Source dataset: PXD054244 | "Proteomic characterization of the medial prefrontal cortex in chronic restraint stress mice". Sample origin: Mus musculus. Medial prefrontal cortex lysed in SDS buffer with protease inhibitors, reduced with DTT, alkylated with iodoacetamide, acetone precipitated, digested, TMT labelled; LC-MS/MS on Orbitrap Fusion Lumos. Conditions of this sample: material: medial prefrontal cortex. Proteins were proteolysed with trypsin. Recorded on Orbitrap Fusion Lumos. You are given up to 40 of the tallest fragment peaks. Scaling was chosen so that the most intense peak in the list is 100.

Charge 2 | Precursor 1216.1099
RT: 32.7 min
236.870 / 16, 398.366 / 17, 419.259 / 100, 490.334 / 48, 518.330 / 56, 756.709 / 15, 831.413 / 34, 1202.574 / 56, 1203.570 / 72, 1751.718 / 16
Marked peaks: y7 (831.413) | y11 (1202.574) | b1 +(+304.21)-N (419.259) | b2 +V (518.330) | a2 (490.334) | y11+i (1203.570)
Leading candidate: (+304.21)-NVPSAGGGIGDGGQEPTTGNWR
Estimated confidence: low, 60%
Observed mass: 2430.205 Da